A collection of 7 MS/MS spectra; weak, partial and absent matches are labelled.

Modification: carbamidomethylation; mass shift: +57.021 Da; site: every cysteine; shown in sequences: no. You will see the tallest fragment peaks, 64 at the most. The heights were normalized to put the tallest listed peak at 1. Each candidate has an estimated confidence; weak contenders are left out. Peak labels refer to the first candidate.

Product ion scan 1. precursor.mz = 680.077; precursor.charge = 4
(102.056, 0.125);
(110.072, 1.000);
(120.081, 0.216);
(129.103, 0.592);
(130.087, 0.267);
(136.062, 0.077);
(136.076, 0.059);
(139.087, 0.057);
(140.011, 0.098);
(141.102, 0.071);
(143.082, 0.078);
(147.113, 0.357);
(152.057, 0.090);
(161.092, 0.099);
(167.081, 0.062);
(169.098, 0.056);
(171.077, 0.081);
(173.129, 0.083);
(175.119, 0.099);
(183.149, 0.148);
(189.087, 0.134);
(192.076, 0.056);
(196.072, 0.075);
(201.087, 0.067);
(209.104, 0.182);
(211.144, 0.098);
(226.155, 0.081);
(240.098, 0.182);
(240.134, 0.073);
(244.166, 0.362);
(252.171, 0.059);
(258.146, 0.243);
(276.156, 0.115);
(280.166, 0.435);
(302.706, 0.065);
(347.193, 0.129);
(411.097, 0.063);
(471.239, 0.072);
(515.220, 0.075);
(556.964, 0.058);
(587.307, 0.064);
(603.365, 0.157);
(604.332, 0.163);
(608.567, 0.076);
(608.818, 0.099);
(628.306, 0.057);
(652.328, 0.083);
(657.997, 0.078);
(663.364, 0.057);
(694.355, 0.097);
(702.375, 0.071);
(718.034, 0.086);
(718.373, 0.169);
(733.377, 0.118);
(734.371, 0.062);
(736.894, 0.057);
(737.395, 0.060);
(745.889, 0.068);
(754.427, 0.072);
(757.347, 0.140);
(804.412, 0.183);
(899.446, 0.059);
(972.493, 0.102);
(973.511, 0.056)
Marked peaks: {"y1": 147.113, "y2": 276.156, "y3": 347.193, "y6": 604.332, "y7": 733.377, "y8": 804.412, "y9 2+": 471.239, "b2": 189.087, "b7": 694.355, "y1-H2O": 129.103, "y1-NH3": 130.087, "y2-H2O": 258.146, "y6-NH3": 587.307, "b2-H2O": 171.077, "a2": 161.092, "E immonium": 102.056, "H immonium": 110.072, "F immonium": 120.081}
Best match: TSSPLAHFESRPLVS[Phospho]SHAESGLAEK, probability 0.30 or TSS[Phospho]PLAHFESRPLVSSHAESGLAEK, probability 0.30 or TSSPLAHFESRPLVSS[Phospho]HAESGLAEK, probability 0.15 or TSSPLAHFES[Phospho]RPLVSSHAESGLAEK, probability 0.10
Species: Neurospora crassa

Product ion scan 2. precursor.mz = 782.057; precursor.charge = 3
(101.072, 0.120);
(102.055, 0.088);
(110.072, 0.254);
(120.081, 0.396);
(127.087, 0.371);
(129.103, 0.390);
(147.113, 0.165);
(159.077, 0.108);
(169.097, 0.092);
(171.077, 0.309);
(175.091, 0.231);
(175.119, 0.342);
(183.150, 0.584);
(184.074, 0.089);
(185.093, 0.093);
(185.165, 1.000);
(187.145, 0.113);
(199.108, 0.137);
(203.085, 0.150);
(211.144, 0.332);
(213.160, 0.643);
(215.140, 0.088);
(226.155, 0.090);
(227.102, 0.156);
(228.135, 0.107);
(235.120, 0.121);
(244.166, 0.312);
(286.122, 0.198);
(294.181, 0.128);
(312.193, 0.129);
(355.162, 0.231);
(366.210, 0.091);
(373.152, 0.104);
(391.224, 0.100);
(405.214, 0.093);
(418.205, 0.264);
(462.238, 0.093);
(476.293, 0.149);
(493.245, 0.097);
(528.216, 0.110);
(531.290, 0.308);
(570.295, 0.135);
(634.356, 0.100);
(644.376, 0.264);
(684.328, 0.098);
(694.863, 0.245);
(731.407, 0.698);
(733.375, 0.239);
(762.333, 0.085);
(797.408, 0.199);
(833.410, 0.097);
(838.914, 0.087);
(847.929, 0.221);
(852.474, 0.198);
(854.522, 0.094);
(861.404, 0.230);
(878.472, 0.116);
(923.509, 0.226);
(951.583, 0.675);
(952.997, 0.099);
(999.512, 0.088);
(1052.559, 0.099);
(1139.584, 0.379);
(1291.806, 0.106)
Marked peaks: {"y1": 175.119, "y3": 418.205, "y4": 531.290, "y5": 644.376, "y6 2+": 391.224, "y7": 852.474, "y8": 923.509, "y9": 1052.559, "y10": 1139.584, "y10 2+": 570.295, "b2": 213.160, "y14-H3PO4 2+": 733.375, "y16-H3PO4 2+": 797.408, "y17-H3PO4 2+": 847.929, "y19-H3PO4 2+": 952.997, "a2": 185.165, "internal PLT-H2O": 294.181, "internal PLT": 312.193, "E immonium": 102.055, "H immonium": 110.072}
Best match: IVEPLTGAGS[Phospho]TVSEAAHLINER, probability 0.70 or IVEPLTGAGST[Phospho]VSEAAHLINER, probability 0.25
Species: Neurospora crassa

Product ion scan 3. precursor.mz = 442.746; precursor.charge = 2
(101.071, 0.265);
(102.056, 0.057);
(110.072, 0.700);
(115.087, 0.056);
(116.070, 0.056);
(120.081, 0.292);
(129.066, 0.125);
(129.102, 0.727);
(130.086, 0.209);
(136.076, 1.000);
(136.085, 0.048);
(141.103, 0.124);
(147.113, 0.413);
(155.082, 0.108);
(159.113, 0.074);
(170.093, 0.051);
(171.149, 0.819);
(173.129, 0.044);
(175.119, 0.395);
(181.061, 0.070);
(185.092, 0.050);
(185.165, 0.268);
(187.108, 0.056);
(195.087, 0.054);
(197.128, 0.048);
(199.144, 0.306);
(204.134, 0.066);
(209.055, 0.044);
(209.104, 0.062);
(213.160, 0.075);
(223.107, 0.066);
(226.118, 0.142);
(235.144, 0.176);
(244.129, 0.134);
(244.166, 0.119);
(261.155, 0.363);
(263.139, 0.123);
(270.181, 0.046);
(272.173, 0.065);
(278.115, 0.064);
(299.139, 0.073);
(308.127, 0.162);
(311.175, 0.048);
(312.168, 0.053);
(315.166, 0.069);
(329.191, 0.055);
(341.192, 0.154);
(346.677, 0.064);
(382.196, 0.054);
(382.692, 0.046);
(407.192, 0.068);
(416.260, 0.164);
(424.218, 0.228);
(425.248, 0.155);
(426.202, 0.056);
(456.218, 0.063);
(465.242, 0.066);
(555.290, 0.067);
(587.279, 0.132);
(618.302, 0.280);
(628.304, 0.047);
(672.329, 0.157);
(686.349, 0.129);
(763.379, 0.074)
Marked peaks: {"y1": 147.113, "y2": 261.155, "y3": 424.218, "y4": 587.279, "y5": 686.349, "b2": 199.144, "y1-H2O": 129.102, "y1-NH3": 130.086, "y2-NH3": 244.129, "y3-NH3": 407.192, "a2": 171.149, "internal VYY": 426.202, "Y immonium": 136.076}
Best match: VVVYYNK, probability 0.99
Formula: C43H65N9O11 | Calculated mass: 883.4804 Da | Species: Neurospora crassa | Order not fixed by the main ion series: none

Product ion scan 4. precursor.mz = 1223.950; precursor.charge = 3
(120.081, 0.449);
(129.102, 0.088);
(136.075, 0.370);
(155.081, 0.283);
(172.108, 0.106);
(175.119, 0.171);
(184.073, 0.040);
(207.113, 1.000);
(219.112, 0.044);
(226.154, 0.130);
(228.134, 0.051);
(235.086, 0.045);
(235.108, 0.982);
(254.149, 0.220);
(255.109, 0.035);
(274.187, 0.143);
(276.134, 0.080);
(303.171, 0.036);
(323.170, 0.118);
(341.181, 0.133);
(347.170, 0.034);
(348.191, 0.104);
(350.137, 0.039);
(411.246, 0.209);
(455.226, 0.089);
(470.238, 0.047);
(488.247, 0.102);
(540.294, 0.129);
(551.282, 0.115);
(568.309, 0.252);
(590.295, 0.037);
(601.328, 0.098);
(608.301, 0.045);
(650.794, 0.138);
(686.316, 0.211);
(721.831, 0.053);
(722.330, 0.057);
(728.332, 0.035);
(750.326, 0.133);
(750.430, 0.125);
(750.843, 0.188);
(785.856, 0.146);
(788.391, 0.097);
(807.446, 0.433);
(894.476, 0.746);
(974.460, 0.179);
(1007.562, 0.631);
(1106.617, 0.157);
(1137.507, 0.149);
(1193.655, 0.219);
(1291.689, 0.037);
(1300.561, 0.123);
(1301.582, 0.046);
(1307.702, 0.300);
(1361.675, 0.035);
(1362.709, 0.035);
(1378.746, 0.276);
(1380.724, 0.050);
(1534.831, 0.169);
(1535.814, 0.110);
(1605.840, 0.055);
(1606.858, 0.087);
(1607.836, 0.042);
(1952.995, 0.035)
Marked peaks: {"y1": 175.119, "y2": 274.187, "y3": 411.246, "y4": 540.294, "y6": 750.430, "y7": 807.446, "y8": 894.476, "y9": 1007.562, "y10": 1106.617, "y11": 1193.655, "y12": 1307.702, "y13": 1378.746, "y15": 1534.831, "b2": 235.108, "b3": 348.191, "b6": 601.328, "a2": 207.113, "internal PG": 155.081, "internal AF": 219.112, "internal NL": 228.134, "internal PGV": 254.149, "internal GAF": 276.134, "internal PGVS": 341.181, "internal AGAF": 347.170, "internal YGE": 350.137, "internal PGVSN": 455.226, "internal PGVSNL": 568.309, "F immonium": 120.081, "Y immonium": 136.075}
Best match: SFIPGVSNLGYGEYYAAGAFAGVANSVISGPIEHVR, probability 0.90
Formula: C168H249N43O50 | Calculated mass: 3668.8263 Da | Species: Neurospora crassa | Order not fixed by the main ion series: S1-F2, P4-V6, S7-A21, G22-V23, P31-I32

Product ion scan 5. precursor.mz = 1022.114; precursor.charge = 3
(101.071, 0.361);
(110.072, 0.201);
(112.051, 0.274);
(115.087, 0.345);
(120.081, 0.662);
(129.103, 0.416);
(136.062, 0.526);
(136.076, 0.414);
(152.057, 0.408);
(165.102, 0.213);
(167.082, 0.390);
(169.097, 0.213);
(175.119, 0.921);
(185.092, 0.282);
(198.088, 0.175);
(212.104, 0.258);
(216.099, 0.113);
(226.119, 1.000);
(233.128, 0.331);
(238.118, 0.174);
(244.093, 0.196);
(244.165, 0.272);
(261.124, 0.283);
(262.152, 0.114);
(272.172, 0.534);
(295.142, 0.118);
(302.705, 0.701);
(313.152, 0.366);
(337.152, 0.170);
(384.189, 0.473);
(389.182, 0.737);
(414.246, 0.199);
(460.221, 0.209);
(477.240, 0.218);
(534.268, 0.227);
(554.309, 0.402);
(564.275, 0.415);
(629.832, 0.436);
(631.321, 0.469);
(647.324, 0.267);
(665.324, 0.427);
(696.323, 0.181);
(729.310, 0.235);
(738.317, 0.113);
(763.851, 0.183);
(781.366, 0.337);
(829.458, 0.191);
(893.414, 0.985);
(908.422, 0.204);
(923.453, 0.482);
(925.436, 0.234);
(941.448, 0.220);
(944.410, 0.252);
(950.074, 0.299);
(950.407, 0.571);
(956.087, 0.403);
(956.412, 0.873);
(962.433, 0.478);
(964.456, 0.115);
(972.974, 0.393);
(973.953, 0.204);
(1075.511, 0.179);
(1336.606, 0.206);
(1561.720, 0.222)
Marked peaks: {"y1": 175.119, "y2": 262.152, "y4": 477.240, "y5": 564.275, "y6": 665.324, "y8": 893.414, "b6": 738.317, "b8": 908.422, "y4-NH3": 460.221, "y9-H3PO4": 962.433, "y10-H3PO4": 1075.511, "y13-H3PO4": 1336.606, "y15-H3PO4": 1561.720, "y15-H3PO4 2+": 781.366, "y19-H3PO4 2+": 972.974, "internal PQS-H2O": 295.142, "internal PQS": 313.152, "internal PSAQ": 384.189, "internal PYQ": 389.182, "Q immonium": 101.071, "Y immonium": 136.076}
Best match: YDPYQAGLNPSAQPQSSSIS[Phospho]PMTSSQSR, probability 0.90
Formula: C125H195N36O50PS | Calculated mass: 3063.3281 Da | Species: Neurospora crassa | Order not fixed by the main ion series: Y1-A6, G7-L8, N9-S20, P21-M22, S25-Q26

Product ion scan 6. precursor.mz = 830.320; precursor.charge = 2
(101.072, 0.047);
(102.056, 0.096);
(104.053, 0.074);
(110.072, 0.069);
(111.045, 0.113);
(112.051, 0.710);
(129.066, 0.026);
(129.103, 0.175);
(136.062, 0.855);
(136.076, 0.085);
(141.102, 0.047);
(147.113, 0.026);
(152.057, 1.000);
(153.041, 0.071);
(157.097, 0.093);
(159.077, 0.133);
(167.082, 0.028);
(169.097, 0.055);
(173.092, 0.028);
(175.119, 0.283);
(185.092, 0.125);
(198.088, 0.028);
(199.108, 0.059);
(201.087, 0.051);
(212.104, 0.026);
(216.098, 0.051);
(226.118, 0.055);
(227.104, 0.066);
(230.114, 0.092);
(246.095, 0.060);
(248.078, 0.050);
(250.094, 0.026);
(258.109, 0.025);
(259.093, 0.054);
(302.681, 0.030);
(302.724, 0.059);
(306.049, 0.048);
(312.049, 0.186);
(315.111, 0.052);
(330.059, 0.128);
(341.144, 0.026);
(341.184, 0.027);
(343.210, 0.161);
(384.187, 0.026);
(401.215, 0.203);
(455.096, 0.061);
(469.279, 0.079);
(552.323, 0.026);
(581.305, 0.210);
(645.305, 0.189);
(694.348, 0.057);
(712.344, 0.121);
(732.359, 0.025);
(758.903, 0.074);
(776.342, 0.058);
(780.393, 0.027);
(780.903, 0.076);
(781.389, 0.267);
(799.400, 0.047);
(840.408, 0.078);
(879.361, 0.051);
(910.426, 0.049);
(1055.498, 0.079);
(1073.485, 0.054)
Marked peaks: {"y1": 175.119, "y3": 401.215, "y5": 645.305, "y6": 776.342, "b2": 246.095, "y3-NH3": 384.187, "y5-CH4SO": 581.305, "y6-CH4SO": 712.344, "y7-CH4SO": 840.408, "b3-H2O": 315.111, "Q immonium": 101.072, "E immonium": 102.056, "M immonium": 104.053}
Best match: MNSQS[Phospho]QQMPM[Oxidation]PER, probability 0.80 or MNS[Phospho]QSQQMPM[Oxidation]PER, probability 0.10
Species: Neurospora crassa

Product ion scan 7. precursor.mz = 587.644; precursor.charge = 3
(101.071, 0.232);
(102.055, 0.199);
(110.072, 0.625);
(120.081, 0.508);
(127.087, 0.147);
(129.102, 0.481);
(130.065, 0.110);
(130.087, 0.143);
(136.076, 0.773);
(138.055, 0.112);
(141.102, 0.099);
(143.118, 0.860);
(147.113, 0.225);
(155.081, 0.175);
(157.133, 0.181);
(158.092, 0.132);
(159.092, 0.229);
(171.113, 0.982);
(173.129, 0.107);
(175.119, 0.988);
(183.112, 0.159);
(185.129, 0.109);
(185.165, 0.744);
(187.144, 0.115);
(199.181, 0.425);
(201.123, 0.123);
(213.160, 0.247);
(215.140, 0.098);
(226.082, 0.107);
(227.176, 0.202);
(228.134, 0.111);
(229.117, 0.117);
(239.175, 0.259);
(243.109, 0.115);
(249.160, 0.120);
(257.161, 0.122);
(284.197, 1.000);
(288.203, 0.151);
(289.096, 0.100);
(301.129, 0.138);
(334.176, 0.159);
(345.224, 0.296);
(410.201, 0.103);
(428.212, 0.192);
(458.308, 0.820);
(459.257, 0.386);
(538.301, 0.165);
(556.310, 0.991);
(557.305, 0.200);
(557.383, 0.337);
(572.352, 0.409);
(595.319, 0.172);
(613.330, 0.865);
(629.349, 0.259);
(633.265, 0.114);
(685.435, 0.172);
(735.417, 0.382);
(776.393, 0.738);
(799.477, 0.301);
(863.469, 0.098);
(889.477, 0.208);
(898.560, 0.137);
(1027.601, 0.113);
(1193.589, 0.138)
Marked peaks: {"y1": 175.119, "y2": 288.203, "y5": 572.352, "y6": 735.417, "y7": 863.469, "y10": 1193.589, "b2": 213.160, "y1-NH3": 158.092, "a2": 185.165, "Q immonium": 101.071, "H immonium": 110.072, "F immonium": 120.081, "Y immonium": 136.076}
Best match: LVFAHNDTQYGNILR, probability 0.98
Formula: C79H121N23O23 | Calculated mass: 1759.9006 Da | Species: Neurospora crassa | Order not fixed by the main ion series: L1-V2, F3-H5, N6-T8, G11-I13

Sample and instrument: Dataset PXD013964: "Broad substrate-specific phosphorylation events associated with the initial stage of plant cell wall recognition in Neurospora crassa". Biological source: Neurospora crassa. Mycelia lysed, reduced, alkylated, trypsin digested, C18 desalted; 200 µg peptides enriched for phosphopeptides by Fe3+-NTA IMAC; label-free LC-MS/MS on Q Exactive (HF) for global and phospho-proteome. The digesting enzyme was trypsin.